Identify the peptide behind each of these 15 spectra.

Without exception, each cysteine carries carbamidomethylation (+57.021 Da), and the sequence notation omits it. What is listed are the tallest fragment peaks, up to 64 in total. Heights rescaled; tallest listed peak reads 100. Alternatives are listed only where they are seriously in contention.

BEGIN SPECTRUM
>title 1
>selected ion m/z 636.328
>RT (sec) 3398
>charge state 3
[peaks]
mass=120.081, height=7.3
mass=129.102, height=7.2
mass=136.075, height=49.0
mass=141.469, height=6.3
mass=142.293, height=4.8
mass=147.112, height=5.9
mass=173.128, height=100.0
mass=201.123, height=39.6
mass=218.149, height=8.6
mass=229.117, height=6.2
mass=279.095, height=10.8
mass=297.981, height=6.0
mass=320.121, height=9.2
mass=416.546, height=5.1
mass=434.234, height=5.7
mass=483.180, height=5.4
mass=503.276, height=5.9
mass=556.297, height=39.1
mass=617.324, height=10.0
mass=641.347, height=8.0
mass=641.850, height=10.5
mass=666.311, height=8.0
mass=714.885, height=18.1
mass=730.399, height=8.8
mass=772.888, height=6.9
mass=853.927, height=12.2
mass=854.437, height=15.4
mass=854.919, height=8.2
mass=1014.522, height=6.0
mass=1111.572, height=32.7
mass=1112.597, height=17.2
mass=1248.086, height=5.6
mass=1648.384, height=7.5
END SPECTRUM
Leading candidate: SLYDFGLPFHINPSTAK (confidence 99%)
PTMs: none | Source protein: PIH1 N-terminal domain-containing protein (CELE_F32D8.4, Q19965)
Peaks accounted for: {"y_1": 147.112, "y_2": 218.149, "y_5": 503.276, "y_6": 617.324, "y_7": 730.399, "y_8++": 434.234, "y_9": 1014.522, "y_10": 1111.572, "y_10++": 556.297, "y_12++": 641.347, "y_13++": 714.885, "y_15++": 853.927, "b_2": 201.123, "y_1-H2O": 129.102, "a_2": 173.128, "int(YD)": 279.095, "int(DFG)": 320.121, "imm F": 120.081, "imm Y": 136.075, "y_12++ 13C": 641.850}

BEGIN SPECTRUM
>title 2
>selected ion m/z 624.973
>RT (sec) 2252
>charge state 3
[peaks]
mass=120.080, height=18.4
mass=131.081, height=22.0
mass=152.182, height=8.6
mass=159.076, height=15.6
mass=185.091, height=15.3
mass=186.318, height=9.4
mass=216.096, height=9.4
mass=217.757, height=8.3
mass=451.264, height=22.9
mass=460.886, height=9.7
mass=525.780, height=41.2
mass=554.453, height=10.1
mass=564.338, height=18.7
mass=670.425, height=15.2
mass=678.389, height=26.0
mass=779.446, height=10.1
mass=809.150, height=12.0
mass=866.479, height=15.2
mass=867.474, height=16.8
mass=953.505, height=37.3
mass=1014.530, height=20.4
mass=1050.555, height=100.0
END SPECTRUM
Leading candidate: ASSNFNTTPSSTNLYIR (confidence 90%)
PTMs: none | Source protein: RRM domain-containing protein (sup-26, D5MCQ5)
Peaks accounted for: {"y_3": 451.264, "y_5": 678.389, "y_6": 779.446, "y_7": 866.479, "y_8": 953.505, "y_9": 1050.555, "y_9++": 525.780, "b_2": 159.076, "a_2": 131.081, "int(PS)": 185.091, "int(NT)": 216.096, "imm F": 120.080}

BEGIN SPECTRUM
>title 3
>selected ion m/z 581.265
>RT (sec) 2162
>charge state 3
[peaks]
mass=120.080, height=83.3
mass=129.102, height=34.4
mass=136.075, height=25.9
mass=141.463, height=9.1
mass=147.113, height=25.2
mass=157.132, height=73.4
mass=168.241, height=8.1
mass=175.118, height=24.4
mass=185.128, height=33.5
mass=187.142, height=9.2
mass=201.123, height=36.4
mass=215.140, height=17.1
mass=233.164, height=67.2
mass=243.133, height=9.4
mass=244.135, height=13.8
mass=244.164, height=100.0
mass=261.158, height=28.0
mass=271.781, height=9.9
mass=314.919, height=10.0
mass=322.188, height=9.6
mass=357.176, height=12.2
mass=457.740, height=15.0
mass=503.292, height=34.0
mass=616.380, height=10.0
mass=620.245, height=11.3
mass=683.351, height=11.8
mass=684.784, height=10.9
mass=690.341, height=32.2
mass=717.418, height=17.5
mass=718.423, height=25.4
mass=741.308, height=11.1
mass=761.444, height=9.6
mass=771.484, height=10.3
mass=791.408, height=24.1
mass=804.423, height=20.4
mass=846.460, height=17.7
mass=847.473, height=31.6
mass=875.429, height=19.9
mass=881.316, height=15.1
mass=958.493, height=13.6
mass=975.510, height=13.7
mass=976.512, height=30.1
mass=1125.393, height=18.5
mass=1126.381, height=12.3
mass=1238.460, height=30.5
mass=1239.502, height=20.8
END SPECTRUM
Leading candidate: LFLEDYDDEKDDPK (confidence 90%)
PTMs: none | Source protein: RRM domain-containing protein (rbm-25, H2L2D0)
Peaks accounted for: {"y_1": 147.113, "y_2": 244.164, "y_10": 1239.502, "y_10++": 620.245, "y_11++": 684.784, "y_12++": 741.308, "b_2": 261.158, "b_4": 503.292, "y_1-H2O": 129.102, "y_6-H2O++": 357.176, "a_2": 233.164, "imm F": 120.080, "imm Y": 136.075}

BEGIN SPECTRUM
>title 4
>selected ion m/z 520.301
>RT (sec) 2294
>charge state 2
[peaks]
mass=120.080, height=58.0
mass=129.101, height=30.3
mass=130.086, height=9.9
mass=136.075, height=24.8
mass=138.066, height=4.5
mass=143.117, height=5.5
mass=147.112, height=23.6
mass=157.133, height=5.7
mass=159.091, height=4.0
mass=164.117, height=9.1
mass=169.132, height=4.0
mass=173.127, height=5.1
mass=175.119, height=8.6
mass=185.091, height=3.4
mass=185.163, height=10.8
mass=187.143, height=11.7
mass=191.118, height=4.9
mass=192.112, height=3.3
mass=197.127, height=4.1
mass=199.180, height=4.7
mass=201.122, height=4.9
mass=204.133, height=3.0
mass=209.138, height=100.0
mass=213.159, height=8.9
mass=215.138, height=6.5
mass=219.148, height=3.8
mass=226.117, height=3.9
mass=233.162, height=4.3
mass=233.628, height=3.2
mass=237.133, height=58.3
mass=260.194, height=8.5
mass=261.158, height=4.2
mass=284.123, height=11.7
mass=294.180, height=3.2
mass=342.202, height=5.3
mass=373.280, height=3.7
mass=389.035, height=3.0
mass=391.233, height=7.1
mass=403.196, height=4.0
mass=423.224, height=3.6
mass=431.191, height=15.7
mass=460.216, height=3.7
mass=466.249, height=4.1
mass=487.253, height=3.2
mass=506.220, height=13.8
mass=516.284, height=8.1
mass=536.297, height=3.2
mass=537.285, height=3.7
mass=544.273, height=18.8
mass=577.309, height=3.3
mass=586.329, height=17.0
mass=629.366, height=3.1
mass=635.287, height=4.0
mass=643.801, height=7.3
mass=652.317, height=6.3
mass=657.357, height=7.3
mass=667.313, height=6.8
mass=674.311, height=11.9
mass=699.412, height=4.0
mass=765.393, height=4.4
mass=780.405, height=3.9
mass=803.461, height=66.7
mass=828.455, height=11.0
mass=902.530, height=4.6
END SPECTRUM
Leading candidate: HVPADFLLK (confidence 98%)
PTMs: none | Source protein: glutamate synthase (NADH) (CELE_W07E11.1, K8F7V7)
Peaks accounted for: {"y_1": 147.112, "y_2": 260.194, "y_3": 373.280, "y_7": 803.461, "y_8": 902.530, "b_2": 237.133, "b_6": 667.313, "b_7": 780.405, "y_1-H2O": 129.101, "y_1-NH3": 130.086, "a_2": 209.138, "int(VP-CO)": 169.132, "int(VP)": 197.127, "int(FL-CO)": 233.162, "int(FL)": 261.158, "int(PAD)": 284.123, "int(PADF)": 431.191, "int(PADFL)": 544.273, "int(PADFLL)": 657.357, "imm F": 120.080}

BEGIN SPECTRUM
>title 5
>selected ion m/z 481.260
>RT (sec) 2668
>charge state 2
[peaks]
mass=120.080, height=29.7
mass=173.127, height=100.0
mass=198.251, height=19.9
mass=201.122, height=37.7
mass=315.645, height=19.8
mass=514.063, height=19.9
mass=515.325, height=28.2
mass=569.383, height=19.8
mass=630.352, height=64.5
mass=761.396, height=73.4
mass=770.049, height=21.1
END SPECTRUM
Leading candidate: SLMDIVAGR (confidence 90%)
PTMs: none | Source protein: HECT-type E3 ubiquitin transferase (eel-1, U4PBY0)
Peaks accounted for: {"y_5": 515.325, "y_6": 630.352, "y_7": 761.396, "b_2": 201.122, "a_2": 173.127}

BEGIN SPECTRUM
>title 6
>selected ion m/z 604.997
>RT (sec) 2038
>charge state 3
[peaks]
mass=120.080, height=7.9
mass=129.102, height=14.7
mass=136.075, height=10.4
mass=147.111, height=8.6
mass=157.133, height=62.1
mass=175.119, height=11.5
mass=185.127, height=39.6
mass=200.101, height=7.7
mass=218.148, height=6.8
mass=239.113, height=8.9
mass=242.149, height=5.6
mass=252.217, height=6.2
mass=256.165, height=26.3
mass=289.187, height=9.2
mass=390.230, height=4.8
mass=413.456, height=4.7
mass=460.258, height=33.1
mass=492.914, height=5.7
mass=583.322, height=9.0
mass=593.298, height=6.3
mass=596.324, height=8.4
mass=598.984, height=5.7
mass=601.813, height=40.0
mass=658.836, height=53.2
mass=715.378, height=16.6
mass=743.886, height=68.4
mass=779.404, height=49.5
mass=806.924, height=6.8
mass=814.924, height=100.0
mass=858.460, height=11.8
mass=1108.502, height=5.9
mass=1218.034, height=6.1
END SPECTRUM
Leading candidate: AIAAGLNPADVGTRPAYR (confidence 90%)
PTMs: none | Source protein: Protein sumv-1 (sumv-1, P46582)
Peaks accounted for: {"y_1": 175.119, "y_8++": 460.258, "y_11++": 601.813, "y_12++": 658.836, "y_13++": 715.378, "y_14++": 743.886, "y_15++": 779.404, "y_16++": 814.924, "b_2": 185.127, "b_3": 256.165, "y_11-NH3++": 593.298, "a_2": 157.133, "precursor-H2O+++": 598.984, "int(AAG)": 200.101, "int(AGL)": 242.149, "imm Y": 136.075}

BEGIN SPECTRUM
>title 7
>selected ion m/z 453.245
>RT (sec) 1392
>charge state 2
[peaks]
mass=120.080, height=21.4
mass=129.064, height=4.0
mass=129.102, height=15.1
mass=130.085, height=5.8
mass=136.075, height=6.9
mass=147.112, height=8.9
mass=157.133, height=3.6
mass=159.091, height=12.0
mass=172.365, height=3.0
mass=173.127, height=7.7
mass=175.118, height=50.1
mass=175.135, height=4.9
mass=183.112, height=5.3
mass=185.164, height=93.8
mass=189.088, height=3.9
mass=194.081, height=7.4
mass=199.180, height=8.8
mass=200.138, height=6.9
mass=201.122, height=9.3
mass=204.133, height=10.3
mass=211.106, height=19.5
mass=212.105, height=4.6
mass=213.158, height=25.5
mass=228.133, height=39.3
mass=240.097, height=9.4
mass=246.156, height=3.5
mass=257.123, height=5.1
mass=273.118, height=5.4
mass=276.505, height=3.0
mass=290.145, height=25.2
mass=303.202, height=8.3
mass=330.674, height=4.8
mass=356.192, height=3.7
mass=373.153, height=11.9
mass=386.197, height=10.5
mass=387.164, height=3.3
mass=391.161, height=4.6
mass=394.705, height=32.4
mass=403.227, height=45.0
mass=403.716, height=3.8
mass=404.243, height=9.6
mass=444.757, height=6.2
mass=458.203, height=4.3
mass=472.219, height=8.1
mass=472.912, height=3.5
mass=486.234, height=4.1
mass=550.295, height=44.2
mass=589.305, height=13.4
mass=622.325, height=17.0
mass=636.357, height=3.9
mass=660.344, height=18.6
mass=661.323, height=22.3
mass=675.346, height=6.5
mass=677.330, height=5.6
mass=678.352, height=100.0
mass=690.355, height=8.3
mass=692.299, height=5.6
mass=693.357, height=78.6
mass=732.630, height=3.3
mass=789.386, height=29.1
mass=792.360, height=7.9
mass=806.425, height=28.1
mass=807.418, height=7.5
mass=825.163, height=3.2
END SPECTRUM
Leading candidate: VQQFLDR (confidence 99%)
PTMs: none
Peaks accounted for: {"y_1": 175.118, "y_2": 290.145, "y_3": 403.227, "y_4": 550.295, "y_5": 678.352, "y_6": 806.425, "y_6++": 403.716, "b_2": 228.133, "b_3": 356.192, "y_2-NH3": 273.118, "y_3-NH3": 386.197, "y_5-H2O": 660.344, "y_5-NH3": 661.323, "y_5-H2O++": 330.674, "y_6-NH3": 789.386, "y_6-H2O++": 394.705, "b_2-NH3": 211.106, "b_4-NH3": 486.234, "a_2": 200.138, "int(QQ)": 257.123, "imm F": 120.080}

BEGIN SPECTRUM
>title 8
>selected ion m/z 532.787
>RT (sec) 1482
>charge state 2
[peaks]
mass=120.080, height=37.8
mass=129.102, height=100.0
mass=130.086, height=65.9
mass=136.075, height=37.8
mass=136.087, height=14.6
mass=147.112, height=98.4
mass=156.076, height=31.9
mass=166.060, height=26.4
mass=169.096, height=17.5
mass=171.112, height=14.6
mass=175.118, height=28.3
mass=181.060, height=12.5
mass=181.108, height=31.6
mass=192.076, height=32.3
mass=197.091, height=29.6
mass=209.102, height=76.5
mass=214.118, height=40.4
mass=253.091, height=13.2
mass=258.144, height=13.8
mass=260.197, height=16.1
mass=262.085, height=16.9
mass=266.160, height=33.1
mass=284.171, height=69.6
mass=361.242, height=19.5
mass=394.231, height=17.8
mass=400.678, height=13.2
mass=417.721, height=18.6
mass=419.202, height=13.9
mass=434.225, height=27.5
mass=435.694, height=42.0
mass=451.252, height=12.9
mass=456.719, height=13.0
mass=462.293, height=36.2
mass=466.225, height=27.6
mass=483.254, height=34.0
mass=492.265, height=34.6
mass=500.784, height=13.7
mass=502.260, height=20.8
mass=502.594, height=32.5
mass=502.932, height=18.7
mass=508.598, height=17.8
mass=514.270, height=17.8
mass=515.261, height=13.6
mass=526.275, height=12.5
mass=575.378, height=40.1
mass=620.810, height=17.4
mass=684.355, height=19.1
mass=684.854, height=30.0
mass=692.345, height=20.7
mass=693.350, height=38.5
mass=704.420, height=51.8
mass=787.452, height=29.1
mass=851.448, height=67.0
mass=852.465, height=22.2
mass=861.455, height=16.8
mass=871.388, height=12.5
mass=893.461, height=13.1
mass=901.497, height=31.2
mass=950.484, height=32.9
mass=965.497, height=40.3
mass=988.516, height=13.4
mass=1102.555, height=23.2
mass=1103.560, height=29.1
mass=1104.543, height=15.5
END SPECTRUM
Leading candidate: VNM(ox)ELTTLK (confidence 99%)
PTMs: oxidation on M3 | Source protein: Kinesin heavy chain (unc-116, P34540)
Peaks accounted for: {"y_1": 147.112, "y_2": 260.197, "y_3": 361.242, "y_4": 462.293, "y_5": 575.378, "y_6": 704.420, "y_7": 851.448, "y_8": 965.497, "y_8++": 483.254, "b_2": 214.118, "y_1-H2O": 129.102, "y_1-NH3": 130.086, "y_7-CH4SO": 787.452, "y_7-NH3++": 417.721, "y_8-CH4SO": 901.497, "y_8-CH4SO++": 451.252, "b_2-NH3": 197.091, "precursor-CH4SO++": 500.784}

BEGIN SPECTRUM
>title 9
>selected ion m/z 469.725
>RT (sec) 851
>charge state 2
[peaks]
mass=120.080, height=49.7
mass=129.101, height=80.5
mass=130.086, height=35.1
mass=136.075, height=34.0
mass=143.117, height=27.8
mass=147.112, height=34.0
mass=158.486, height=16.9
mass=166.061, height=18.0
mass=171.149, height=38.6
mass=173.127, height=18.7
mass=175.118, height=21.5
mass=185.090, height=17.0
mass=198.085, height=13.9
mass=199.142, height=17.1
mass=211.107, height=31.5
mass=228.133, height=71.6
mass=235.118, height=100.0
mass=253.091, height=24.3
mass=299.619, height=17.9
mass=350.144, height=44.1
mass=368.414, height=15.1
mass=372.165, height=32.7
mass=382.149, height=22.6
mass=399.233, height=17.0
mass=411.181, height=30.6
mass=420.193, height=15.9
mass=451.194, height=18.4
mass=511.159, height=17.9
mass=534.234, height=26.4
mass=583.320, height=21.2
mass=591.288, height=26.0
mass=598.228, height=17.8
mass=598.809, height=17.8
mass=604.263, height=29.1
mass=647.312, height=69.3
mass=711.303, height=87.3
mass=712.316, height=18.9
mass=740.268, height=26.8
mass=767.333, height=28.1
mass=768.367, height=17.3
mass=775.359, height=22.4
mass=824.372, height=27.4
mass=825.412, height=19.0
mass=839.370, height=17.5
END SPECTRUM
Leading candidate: VQLM(ox)EM(ox)R (confidence 99%)
PTMs: oxidation on M4 and oxidation on M6
Peaks accounted for: {"y_1": 175.118, "y_3": 451.194, "y_4": 598.228, "y_4++": 299.619, "y_6": 839.370, "y_6++": 420.193, "b_2": 228.133, "y_4-CH4SO": 534.234, "y_5-CH4SO": 647.312, "y_6-H2O++": 411.181, "b_2-NH3": 211.107}

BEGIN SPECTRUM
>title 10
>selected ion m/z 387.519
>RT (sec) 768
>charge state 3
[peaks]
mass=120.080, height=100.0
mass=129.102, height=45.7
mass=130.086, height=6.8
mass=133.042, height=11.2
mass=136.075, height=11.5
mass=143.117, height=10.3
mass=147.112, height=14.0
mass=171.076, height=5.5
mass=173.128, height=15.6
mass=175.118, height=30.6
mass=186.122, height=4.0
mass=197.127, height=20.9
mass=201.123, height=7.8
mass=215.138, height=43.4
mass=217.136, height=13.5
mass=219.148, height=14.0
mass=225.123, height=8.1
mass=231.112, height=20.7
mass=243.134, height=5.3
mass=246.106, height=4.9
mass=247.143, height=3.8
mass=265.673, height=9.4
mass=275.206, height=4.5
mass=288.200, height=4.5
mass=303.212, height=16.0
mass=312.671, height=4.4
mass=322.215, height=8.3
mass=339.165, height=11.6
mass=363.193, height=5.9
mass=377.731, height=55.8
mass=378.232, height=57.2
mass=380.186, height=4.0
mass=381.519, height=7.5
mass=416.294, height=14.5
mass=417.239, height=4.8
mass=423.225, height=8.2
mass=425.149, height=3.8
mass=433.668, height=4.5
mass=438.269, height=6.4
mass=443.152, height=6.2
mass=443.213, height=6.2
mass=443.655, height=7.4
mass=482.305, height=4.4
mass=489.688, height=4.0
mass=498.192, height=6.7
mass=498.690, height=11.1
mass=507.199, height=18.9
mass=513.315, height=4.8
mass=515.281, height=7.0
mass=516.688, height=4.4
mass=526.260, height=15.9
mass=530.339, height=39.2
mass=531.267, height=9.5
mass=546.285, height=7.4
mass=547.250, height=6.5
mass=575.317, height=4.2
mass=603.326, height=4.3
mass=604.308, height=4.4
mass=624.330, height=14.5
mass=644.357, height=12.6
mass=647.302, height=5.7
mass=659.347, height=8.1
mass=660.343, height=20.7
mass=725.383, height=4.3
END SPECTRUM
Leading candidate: QFCTGEYKK (confidence 99%)
PTMs: only the fixed ones | Source protein: Peptidyl-prolyl cis-trans isomerase 11 (cyn-11, P52018)
Peaks accounted for: {"y_1": 147.112, "y_2": 275.206, "y_3": 438.269, "y_5": 624.330, "y_5++": 312.671, "y_6": 725.383, "y_6++": 363.193, "y_7++": 443.213, "y_1-H2O": 129.102, "y_1-NH3": 130.086, "precursor-H2O+++": 381.519, "imm F": 120.080, "imm C(cam)": 133.042, "imm Y": 136.075}

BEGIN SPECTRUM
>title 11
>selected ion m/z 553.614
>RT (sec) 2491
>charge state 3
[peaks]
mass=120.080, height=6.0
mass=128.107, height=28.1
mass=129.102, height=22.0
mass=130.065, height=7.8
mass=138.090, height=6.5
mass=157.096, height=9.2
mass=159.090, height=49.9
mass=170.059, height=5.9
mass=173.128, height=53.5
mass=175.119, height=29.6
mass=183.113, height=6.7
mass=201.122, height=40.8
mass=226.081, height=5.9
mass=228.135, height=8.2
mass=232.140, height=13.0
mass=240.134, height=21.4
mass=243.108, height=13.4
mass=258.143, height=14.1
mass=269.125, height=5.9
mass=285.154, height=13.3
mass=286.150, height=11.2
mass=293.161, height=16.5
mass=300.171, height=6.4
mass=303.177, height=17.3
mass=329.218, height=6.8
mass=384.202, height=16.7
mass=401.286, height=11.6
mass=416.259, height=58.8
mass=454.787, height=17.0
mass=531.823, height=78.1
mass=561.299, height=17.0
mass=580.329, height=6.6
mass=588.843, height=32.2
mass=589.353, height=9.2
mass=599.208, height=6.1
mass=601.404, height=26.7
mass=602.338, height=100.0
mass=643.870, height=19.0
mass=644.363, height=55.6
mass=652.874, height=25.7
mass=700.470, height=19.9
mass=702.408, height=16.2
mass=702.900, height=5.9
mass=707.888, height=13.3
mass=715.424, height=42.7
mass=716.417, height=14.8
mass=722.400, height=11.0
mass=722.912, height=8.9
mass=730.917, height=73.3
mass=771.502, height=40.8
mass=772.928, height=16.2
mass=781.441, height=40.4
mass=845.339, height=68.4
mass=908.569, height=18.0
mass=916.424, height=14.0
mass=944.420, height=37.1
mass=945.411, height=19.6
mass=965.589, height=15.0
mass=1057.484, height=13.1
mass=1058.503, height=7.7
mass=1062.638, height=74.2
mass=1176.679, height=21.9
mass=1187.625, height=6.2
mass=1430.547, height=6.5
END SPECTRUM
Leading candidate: VFHGSDSDVLWLQR (confidence 99%)
PTMs: none | Source protein: Exosome complex component 10 homolog (crn-3, G5EBX6)
Peaks accounted for: {"y_1": 175.119, "y_2": 303.177, "y_3": 416.259, "y_4": 602.338, "y_5": 715.424, "b_3": 384.202, "b_8": 845.339, "b_9": 944.420, "b_10": 1057.484, "y_2-NH3": 286.150, "y_4-NH3++": 293.161, "imm F": 120.080, "imm W": 159.090}

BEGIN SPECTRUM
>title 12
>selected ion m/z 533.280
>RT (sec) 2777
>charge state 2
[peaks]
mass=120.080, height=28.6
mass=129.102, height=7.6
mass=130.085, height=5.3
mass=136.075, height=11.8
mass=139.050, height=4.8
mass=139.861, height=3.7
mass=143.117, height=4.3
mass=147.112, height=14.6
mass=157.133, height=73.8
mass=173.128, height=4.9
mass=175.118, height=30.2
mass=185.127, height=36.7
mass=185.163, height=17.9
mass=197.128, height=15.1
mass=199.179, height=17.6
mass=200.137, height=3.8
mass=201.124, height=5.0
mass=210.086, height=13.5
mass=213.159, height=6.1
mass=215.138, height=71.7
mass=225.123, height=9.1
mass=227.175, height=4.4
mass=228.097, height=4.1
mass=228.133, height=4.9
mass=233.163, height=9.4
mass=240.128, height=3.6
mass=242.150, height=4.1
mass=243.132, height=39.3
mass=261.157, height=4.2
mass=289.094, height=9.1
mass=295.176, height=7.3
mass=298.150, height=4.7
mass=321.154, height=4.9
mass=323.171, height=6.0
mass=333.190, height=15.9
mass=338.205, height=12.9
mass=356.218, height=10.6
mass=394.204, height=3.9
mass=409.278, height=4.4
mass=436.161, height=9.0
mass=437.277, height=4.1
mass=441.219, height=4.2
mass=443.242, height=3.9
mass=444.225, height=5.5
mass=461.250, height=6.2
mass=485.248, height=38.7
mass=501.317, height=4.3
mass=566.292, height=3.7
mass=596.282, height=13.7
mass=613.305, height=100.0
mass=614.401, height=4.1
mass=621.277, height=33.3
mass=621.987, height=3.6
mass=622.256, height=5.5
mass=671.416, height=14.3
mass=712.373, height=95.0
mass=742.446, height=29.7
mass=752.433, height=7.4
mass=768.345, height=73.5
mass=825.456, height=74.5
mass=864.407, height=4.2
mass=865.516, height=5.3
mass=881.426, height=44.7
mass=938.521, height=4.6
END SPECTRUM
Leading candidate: ALIFCQWK (confidence 99%)
PTMs: only the fixed ones | Source protein: BTAF (TBP-associated factor) homolog (btf-1, G5EF07)
Peaks accounted for: {"y_1": 147.112, "y_2": 333.190, "y_3": 461.250, "y_4": 621.277, "y_5": 768.345, "y_6": 881.426, "y_6++": 441.219, "b_2": 185.127, "y_1-H2O": 129.102, "y_1-NH3": 130.085, "y_3-NH3": 444.225, "y_6-NH3": 864.407, "a_2": 157.133, "int(FCQ)": 436.161, "imm F": 120.080}

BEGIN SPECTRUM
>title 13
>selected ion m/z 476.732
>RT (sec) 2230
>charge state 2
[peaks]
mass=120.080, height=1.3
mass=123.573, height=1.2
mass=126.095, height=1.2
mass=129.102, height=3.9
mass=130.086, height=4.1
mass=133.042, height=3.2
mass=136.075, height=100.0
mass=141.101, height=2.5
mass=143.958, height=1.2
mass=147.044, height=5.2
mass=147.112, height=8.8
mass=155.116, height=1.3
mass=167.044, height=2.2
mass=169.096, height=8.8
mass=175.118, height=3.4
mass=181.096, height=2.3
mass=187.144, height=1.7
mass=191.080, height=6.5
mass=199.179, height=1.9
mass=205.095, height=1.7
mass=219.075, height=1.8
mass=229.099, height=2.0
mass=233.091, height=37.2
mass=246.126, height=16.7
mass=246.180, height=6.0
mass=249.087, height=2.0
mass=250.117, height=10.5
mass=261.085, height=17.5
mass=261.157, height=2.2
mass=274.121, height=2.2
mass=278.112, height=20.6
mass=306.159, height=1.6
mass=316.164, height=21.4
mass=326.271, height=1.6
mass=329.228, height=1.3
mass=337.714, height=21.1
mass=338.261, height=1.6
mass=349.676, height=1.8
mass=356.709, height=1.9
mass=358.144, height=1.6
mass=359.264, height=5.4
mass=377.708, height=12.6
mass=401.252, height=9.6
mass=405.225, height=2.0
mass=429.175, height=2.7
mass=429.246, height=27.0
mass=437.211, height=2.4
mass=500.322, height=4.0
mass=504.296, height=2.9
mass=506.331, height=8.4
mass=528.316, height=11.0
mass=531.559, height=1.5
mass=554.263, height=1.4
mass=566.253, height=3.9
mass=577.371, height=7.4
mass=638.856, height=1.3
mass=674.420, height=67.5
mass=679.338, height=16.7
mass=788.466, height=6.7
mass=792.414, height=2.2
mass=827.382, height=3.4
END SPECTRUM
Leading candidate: CILEFDR (confidence 90%)
PTMs: only the fixed ones | Source protein: Lysine-specific histone demethylase 1 (spr-5, Q9XWP6)
Peaks accounted for: {"y_1": 175.118, "y_3": 437.211, "y_4": 566.253, "y_5": 679.338, "y_6": 792.414, "b_2": 274.121, "a_1": 133.042, "a_2": 246.126, "imm F": 120.080}

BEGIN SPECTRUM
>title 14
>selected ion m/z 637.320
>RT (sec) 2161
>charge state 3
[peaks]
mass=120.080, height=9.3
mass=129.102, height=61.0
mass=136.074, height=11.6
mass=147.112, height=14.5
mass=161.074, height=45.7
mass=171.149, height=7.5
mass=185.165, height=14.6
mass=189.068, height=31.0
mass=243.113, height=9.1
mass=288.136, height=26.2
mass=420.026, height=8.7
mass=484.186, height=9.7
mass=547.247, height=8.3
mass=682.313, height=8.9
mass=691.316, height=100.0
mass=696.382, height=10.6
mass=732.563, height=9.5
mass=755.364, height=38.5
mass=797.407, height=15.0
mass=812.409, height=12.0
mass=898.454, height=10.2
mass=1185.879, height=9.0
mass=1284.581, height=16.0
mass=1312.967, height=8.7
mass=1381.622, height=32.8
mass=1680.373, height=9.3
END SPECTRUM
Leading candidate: GMVIKPPCETGLYSTEK (confidence 99%)
PTMs: only the fixed ones | Source protein: Argonaute protein wago-1 (wago-1, Q21770)
Peaks accounted for: {"y_1": 147.112, "y_7": 797.407, "y_8": 898.454, "y_11": 1284.581, "y_12": 1381.622, "y_12++": 691.316, "y_13++": 755.364, "b_2": 189.068, "b_3": 288.136, "y_1-H2O": 129.102, "y_12-H2O++": 682.313, "a_2": 161.074, "int(PPCE)": 484.186, "imm Y": 136.074}

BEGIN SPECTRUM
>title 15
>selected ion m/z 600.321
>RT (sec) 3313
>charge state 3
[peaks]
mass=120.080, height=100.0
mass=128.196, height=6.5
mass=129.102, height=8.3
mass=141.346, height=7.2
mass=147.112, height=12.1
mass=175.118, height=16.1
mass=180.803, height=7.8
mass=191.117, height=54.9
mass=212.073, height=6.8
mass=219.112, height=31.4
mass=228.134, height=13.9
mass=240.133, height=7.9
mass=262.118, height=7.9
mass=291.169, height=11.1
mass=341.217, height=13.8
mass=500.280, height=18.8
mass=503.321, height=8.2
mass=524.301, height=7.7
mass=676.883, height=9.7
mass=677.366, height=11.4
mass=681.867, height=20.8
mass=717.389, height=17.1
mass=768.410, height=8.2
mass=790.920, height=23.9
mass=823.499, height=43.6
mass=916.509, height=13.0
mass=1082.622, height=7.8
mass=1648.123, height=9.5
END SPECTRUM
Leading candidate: AFFASLDSHPLIPLDR (confidence 90%)
PTMs: none | Source protein: Rab3 GTPase-activating protein regulatory subunit (rbg-2, Q22670)
Peaks accounted for: {"y_1": 175.118, "y_4": 500.280, "y_7": 823.499, "y_9++": 524.301, "y_12++": 681.867, "y_13++": 717.389, "y_14++": 790.920, "b_2": 219.112, "a_2": 191.117, "imm F": 120.080}

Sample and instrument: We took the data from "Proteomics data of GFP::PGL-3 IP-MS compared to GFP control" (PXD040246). Organism of origin: Caenorhabditis elegans. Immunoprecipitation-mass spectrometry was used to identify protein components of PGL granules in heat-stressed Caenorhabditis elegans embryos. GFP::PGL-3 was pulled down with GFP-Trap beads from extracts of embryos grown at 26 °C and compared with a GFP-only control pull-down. The sample: material: embryos; treatment: heat stress (26 °C); extract: GFP-Trap immunoprecipitation. Enzymatic digestion was performed using trypsin. MS instrument: Orbitrap Exploris 480 | fragmentation: HCD.